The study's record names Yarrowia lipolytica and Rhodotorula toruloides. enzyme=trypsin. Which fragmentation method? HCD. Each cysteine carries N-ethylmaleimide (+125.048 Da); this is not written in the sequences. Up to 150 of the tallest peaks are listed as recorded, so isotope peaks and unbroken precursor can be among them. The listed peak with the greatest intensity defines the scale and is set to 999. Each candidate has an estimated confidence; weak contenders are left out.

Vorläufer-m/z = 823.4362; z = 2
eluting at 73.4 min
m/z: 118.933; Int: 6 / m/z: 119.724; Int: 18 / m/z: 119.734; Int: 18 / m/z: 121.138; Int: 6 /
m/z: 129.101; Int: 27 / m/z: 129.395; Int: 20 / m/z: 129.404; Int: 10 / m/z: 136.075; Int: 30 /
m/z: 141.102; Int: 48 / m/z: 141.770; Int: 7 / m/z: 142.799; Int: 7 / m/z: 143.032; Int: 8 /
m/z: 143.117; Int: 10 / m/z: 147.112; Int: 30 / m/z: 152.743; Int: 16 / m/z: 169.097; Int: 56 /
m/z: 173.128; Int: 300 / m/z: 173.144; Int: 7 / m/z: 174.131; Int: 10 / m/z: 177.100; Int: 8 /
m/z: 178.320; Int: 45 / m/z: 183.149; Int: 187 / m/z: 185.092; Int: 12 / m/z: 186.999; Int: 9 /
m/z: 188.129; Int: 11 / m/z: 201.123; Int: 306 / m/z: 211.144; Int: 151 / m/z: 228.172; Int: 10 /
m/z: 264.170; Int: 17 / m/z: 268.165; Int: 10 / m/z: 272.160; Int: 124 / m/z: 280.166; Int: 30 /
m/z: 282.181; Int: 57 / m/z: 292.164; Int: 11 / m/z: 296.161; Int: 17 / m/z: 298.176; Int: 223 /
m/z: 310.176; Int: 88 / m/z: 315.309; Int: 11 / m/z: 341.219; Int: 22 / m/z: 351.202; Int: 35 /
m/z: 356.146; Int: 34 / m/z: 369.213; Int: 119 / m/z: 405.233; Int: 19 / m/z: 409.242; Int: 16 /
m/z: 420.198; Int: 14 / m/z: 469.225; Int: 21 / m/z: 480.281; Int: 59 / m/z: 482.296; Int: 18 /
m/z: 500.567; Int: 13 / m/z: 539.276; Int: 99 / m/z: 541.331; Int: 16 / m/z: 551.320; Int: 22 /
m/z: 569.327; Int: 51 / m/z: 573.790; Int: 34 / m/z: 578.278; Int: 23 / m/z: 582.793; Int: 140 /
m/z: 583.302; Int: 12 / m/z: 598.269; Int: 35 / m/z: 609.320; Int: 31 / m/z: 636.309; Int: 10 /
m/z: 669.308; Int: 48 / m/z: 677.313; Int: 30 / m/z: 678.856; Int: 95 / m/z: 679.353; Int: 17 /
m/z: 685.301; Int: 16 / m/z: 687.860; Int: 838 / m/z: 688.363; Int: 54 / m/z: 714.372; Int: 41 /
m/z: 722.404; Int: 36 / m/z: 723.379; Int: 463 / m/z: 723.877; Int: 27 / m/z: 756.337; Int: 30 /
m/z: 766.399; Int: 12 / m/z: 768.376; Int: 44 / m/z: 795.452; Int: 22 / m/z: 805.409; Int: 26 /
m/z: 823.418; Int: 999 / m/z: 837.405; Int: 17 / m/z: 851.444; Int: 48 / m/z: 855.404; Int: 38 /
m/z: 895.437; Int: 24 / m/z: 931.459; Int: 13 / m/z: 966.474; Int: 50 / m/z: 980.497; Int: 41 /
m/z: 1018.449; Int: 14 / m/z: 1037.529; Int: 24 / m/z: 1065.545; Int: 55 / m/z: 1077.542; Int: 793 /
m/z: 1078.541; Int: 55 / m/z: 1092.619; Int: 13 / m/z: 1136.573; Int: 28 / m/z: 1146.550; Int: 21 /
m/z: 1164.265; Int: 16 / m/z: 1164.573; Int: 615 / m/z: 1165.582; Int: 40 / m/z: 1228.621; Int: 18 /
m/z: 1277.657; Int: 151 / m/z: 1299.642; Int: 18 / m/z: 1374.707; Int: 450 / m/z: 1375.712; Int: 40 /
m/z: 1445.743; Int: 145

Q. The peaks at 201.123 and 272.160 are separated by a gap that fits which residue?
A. For a gap of 71.037, the match is alanine (A), with residue mass 71.037.

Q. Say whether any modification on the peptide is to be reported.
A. Modifications to report: none.

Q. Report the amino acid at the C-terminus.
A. Lysine, K.

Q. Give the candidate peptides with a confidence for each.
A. TVAPLSPEELEAVYK
Confidence: 0.99

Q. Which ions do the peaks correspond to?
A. 147.112 -> y1+, 310.176 -> y2+, 409.242 -> y3+, 480.281 -> y4+, 609.320 -> y5+, 722.404 -> y6+, 851.444 -> y7+, 980.497 -> y8+, 1077.542 -> y9+, 539.276 -> y9++, 1164.573 -> y10+, 582.793 -> y10++, 1277.657 -> y11+, 1374.707 -> y12+, 687.860 -> y12++, 1445.743 -> y13+, 723.379 -> y13++, 201.123 -> b2+, 272.160 -> b3+, 369.213 -> b4+, 482.296 -> b5+, 569.327 -> b6+, 129.101 -> y1-H2O+, 292.164 -> y2-H2O+, 1146.550 -> y10-H2O+, 573.790 -> y10-H2O++, 678.856 -> y12-H2O++, 714.372 -> y13-H2O++, 351.202 -> b4-H2O+, 551.320 -> b6-H2O+, 173.128 -> a2+, 341.219 -> a4+, 541.331 -> a6+, 141.102 -> internal AP-CO, 169.097 -> internal AP, 183.149 -> internal PL-CO, 185.092 -> internal SP, 211.144 -> internal PL, 268.165 -> internal VAP, 280.166 -> internal PLS-H2O, 282.181 -> internal APL, 298.176 -> internal PLS, 356.146 -> internal PEE, 469.225 -> internal PEEL, 598.269 -> internal PEELE, 669.308 -> internal PEELEA, 136.075 -> imm Y, 174.131 -> a2+ 13C, 679.353 -> y12-H2O++ 13C, 688.363 -> y12++ 13C, 723.877 -> y13++ 13C, 1078.541 -> y9+ 13C, 1165.582 -> y10+ 13C, 1375.712 -> y12+ 13C

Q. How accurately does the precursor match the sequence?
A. Compared with the calculated m/z (823.4378), the error amounts to -1.9 ppm.

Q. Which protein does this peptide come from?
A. BY PROTMAP: gi|472588206|gb|EMS25678.1| pentatricopeptide repeat protein [Rhodosporidium toruloides NP11] gi|647395992|emb|CDR37987.1| RHTO0S03e01618g1_1 [Rhodosporidium toruloides] (FGENESH: predicted gene_8.95, A0A0K3CF99, Rhodotorula toruloides), residues 114 to 128; it is shared, with other genes numbering 1.

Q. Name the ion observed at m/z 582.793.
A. Peak m/z 582.793 -> y10++: the last 10 residues (SPEELEAVYK), charge 2+.